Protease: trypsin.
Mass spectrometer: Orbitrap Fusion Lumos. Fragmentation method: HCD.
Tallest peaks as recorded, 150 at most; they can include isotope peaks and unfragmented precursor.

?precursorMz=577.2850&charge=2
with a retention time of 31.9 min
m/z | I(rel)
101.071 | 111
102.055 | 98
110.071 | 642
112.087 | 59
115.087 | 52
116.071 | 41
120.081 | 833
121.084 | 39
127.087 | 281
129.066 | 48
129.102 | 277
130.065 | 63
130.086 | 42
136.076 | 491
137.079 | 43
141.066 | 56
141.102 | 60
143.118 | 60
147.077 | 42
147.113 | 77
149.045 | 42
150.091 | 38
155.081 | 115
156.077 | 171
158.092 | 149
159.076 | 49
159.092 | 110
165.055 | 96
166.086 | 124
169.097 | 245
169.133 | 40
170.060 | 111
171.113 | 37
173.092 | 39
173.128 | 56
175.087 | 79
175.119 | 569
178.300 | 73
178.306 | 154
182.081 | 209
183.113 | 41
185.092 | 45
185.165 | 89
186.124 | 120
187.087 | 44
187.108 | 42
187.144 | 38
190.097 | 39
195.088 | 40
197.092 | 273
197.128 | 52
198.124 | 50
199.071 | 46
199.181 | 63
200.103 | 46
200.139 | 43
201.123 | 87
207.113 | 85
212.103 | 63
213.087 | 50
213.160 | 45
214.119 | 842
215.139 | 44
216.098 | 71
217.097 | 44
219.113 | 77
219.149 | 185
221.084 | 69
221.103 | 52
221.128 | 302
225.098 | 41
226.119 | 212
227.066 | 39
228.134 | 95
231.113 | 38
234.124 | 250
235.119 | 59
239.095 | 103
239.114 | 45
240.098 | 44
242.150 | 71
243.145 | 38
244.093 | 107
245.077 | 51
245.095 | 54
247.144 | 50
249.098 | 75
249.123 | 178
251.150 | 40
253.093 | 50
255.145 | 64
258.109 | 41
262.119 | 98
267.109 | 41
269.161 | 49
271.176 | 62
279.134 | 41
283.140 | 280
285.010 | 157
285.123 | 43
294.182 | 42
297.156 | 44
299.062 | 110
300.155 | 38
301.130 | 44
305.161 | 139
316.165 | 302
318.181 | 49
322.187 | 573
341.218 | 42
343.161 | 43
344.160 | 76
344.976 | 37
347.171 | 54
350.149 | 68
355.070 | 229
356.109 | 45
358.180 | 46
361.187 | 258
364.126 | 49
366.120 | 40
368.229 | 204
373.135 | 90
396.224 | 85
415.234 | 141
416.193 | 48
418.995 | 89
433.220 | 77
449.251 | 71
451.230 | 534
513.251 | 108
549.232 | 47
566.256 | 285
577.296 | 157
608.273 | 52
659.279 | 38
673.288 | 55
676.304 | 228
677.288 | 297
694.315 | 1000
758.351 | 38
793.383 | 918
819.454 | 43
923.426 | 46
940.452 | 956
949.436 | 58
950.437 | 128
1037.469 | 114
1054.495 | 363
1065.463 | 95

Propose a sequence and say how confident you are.
VNFVQDEFR (0.99)

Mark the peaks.
imm. Q 101.071 | imm. E 102.055 | imm. R-NH3 112.087 | imm. F 120.081 | imm. F 13C 121.084 | y1-NH3+ 158.092 | y1+ 175.119 | a2+ 186.124 | b2-NH3+ 197.092 | int VQ-CO 200.139 | b2+ 214.119 | int QD-CO 216.098 | int FV-CO 219.149 | int DE-H2O 227.066 | int VQ 228.134 | int NF-CO 234.124 | int QD 244.093 | int DE 245.077 | int FV 247.144 | int NF 262.119 | y2-NH3+ 305.161 | y2+ 322.187 | int VQD 343.161 | b3-NH3+ 344.160 | b3+ 361.187 | int QDE 373.135 | y3-H2O+ 433.220 | y3+ 451.230 | y4-NH3+ 549.232 | y4+ 566.256 | y5-H2O+ 676.304 | y5-NH3+ 677.288 | y5+ 694.315 | y6+ 793.383 | y7-NH3+ 923.426 | y7+ 940.452 | y8-NH3+ 1037.469 | y8+ 1054.495

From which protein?
Uricase (O3P69_010338, A0AAW0TS19), residues 246 to 254.

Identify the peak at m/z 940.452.
m/z 940.452 is identified as y7+, representing the last 7 residues (FVQDEFR), charge 1+.

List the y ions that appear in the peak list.
y1, y2, y3, y4, y5, y6, y7 and y8.

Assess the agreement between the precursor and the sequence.
Referenced to the computed m/z of 577.2855, the error is -0.8 ppm.